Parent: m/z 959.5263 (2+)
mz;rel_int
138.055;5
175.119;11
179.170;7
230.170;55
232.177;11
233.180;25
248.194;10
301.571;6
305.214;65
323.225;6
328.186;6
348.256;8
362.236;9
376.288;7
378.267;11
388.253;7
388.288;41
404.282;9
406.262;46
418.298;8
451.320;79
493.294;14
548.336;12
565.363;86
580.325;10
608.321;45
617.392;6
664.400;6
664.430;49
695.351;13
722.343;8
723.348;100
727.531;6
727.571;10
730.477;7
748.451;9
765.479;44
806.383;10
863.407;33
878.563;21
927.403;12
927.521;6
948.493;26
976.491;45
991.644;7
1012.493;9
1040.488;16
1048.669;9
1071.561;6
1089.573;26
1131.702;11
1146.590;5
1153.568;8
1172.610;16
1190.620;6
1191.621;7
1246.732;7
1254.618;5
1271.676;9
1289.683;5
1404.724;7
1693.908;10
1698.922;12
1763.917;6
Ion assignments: 451.32 y1 +K[TMTpro]; 565.36 y2 +N; 664.43 y3 +V; 765.48 y4 +T; 878.56 y5 +L; 991.64 y6 +L; 1048.67 y7 +G; 406.26 b1 +[TMTpro]-T; 493.29 b2 +S; 608.32 b3 +D; 723.35 b4 +D; 927.40 b6 +M[Oxidation]G; 1040.49 b7 +L; 1153.57 b8 +L; 1254.62 b9 +T; 548.34 y2-NH3; 748.45 y4-NH3; 1131.70 y8-CH4SO; 1246.73 y9-CH4SO; 806.38 b5-CH4SO; 863.41 b6-CH4SO; 976.49 b7-CH4SO; 1089.57 b8-CH4SO; 1190.62 b9-CH4SO; 1289.68 b10-CH4SO; 378.27 a1; 580.33 a3; 695.35 a4; 1012.49 a7; 927.52 parent-CH4SO^2+; 305.21 whole tag; 1191.62 b9-CH4SO 13C
Peptide: [TMTpro]-TSDDM[Oxidation]GLLTVNK[TMTpro]
Posterior probability: 0.99
Molecular formula: C69[13C]14H142N16[15N]4O28S
Intensity explained: 69%
Bond coverage: 11 of 11
Protein match: Bifunctional epoxide hydrolase 2 (Ephx2, P80299)
Location: 409-420
Organism: Rattus norvegicus
Residues whose order the peaks leave open: none

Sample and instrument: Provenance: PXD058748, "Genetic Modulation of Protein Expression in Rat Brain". In terms of species, the sample is from Rattus norvegicus. Protein cleavage by trypsin. MS2 spectra: HCD, acquired on Orbitrap Fusion.